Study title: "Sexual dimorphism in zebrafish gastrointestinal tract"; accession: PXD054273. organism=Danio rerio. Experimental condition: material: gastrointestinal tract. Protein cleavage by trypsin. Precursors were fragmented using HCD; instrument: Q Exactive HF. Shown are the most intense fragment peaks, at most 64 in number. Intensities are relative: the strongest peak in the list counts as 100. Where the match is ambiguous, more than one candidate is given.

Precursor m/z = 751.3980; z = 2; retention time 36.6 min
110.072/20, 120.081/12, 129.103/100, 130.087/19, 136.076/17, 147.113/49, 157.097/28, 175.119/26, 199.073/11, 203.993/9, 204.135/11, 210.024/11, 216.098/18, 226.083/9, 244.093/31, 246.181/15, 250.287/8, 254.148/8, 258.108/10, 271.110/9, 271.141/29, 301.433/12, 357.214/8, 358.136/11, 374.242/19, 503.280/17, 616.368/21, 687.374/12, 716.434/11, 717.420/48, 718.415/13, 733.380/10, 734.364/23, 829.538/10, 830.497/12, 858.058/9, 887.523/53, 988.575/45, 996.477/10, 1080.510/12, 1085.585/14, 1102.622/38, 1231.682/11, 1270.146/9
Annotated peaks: 147.113 [y1] | 246.181 [y2] | 374.242 [y3] | 503.280 [y4] | 616.368 [y5] | 717.420 [y6] | 830.497 [y7] | 887.523 [y8] | 988.575 [y9] | 1102.622 [y10] | 157.097 [b2] | 271.141 [b3] | 130.087 [y1-NH3] | 357.214 [y3-NH3] | 1085.585 [y10-NH3] | 129.103 [a2] | 216.098 [NT internal] | 226.083 [NE-H2O internal] | 244.093 [NE internal] | 258.108 [EQ internal] | 358.136 [NEN internal]
Proposed peptide: GVNENTGLTLEQVK - 99%
Modified residues: none
Mass error: +2.0 ppm
Matched intensity: 68%
Cleavages seen: 12 of 13
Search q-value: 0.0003
Protein match: Calcium-transporting ATPase (atp2a3, A0A2R8QJH4)
Position in protein: 17-30
Protein's organism: Danio rerio
Peptide ends: one end was not made by the enzyme
Order not fixed by the main ion series: G1-V2